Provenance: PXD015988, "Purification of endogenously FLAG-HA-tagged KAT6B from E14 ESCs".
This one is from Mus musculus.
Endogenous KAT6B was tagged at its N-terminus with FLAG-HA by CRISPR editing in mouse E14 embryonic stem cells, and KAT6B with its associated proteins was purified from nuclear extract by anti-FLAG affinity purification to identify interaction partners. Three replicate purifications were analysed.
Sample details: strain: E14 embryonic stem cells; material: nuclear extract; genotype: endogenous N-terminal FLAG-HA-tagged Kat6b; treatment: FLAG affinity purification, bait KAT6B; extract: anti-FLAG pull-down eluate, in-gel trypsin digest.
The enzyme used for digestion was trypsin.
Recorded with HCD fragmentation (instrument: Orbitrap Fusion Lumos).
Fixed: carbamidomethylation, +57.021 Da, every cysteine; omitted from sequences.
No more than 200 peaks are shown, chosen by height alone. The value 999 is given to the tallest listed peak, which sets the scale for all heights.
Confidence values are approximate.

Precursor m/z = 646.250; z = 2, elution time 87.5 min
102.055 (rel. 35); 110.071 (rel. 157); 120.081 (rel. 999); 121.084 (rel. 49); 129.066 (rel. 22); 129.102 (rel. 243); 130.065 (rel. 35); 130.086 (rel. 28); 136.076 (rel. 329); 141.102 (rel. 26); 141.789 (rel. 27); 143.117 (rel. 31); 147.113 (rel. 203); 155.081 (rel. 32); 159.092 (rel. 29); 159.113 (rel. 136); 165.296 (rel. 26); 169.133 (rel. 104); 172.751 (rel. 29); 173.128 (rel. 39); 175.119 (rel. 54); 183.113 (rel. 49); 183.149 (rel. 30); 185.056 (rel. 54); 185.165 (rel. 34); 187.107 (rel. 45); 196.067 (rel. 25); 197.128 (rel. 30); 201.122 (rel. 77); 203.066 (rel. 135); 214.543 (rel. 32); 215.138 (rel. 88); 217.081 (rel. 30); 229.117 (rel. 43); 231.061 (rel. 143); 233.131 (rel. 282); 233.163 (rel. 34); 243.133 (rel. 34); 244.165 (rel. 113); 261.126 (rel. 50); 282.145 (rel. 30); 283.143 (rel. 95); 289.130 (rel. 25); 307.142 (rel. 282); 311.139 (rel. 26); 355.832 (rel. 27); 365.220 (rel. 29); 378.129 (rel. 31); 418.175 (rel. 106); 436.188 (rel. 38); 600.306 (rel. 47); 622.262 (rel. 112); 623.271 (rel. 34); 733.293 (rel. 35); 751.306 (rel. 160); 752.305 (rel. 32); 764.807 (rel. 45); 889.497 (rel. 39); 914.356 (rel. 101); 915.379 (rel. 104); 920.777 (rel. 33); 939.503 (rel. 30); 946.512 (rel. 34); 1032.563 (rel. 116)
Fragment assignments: {"147.113": "y1 +K", "307.142": "y2 +C", "436.188": "y3 +E", "622.262": "y4 +W", "751.306": "y5 +E", "231.061": "b2 +DD", "378.129": "b3 +F", "129.102": "y1-H2O", "130.086": "y1-NH3", "289.130": "y2-H2O", "418.175": "y3-H2O", "733.293": "y5-H2O", "203.066": "a2", "283.143": "internal FY-CO", "311.139": "internal FY", "102.055": "imm E", "120.081": "imm F", "136.076": "imm Y", "159.092": "imm W", "121.084": "imm F isotope", "623.271": "y4 isotope", "752.305": "y5 isotope"}
Hits: {"DDFYEWECK": "confident, 99%"}
Mods: only the fixed ones
Molecular formula: C58H74N12O20S
Calculated mass: 1290.4863 Da
Bonds covered: 7 of 8
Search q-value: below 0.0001
Taxon: Mus musculus
Neutral mass: 1290.485 Da
Order not shown by the fragments: none